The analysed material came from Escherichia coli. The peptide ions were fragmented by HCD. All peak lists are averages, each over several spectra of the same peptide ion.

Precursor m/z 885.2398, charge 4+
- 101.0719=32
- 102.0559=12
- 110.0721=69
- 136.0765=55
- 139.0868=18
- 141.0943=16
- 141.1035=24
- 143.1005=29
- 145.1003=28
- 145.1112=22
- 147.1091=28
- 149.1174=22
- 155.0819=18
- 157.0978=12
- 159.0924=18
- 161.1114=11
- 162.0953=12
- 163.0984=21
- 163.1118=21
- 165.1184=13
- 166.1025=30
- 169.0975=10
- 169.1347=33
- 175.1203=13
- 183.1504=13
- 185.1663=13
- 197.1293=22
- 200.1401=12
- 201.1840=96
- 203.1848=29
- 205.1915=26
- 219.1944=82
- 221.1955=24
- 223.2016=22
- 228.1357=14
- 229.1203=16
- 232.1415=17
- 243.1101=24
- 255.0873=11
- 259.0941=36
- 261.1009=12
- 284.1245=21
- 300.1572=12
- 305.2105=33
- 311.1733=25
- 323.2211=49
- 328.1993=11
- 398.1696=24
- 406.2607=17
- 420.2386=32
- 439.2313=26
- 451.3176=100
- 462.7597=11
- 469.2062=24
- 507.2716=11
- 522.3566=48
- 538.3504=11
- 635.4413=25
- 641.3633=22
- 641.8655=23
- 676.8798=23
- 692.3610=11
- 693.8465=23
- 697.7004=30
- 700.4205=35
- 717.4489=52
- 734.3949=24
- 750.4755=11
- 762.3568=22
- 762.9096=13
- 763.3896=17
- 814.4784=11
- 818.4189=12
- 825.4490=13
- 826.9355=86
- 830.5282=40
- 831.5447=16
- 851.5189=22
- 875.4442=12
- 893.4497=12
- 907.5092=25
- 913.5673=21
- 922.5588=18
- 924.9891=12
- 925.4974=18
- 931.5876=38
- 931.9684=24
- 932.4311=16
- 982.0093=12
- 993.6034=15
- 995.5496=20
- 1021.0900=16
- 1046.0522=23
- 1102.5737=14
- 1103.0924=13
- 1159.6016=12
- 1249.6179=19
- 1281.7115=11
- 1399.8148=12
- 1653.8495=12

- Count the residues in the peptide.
  27 residues.

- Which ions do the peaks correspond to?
  451.3176 y1 +K[iTRAQ8plex]
522.3566 y2 +A
635.4413 y3 +I
750.4755 y4 +D
851.5189 y5 +T
922.5588 y6 +A
993.6034 y7 +A
1281.7115 b8
641.3633 b8^2
676.8798 b9^2 +A
734.3949 b10^2 +N[Deamidated]
762.9096 b11^2 +G
826.9355 b12^2 +Q
875.4442 b13^2 +P
924.9891 b14^2 +V
982.0093 b15^2 +N
1046.0522 b16^2 +Q
1102.5737 b17^2 +I
818.4189 b12-NH3^2
300.1572 int(VEA)
311.1733 int(PVN)
398.1696 int(N[Deamidated]GQP)
439.2313 int(QPVN)
101.0719 immonium Q
102.0559 immonium E
136.0765 immonium Y
305.2105 intact tag
641.8655 b8^2 13C
925.4974 b14^2 13C
1103.0924 b17^2 13C

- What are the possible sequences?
    [iTRAQ8plex]-RLVTYQTDAN[Deamidated]GQPVNQILVEAATDIAK[iTRAQ8plex] (99%)